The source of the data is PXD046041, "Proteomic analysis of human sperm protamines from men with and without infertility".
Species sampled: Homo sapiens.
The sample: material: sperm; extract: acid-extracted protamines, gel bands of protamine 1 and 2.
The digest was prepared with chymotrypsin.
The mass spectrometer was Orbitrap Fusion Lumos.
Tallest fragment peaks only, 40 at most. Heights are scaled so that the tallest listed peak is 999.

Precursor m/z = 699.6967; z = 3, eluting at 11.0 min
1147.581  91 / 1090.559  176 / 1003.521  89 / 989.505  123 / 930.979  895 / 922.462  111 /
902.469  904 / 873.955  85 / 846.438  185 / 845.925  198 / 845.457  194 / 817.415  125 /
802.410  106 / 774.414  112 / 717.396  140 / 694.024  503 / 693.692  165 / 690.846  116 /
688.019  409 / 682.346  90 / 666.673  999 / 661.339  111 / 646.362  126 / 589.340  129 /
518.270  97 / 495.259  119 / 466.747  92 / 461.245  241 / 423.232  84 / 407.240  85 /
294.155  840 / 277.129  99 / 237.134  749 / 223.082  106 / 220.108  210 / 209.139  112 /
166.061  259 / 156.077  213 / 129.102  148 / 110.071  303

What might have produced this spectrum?
VHGLSKEQASASGAQKGRTQG [secure, 99%]

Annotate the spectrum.
110.071 is imm(H), 209.139 is a2, 237.134 is b2, 294.155 is b3, 407.240 is b4, 423.232 is y8(2+), 461.245 is y4, 466.747 is b9-H2O(2+), 495.259 is y10(2+), 518.270 is y5, 646.362 is y6, 666.673 is y20(3+), 693.692 is prec-H2O(3+), 694.024 is prec-NH3(3+), 774.414 is y7, 802.410 is y16(2+), 845.457 is y8, 845.925 is y17(2+), 922.462 is y19-NH3(2+), 930.979 is y19(2+), 989.505 is y10, 1090.559 is b11-H2O, 1147.581 is y12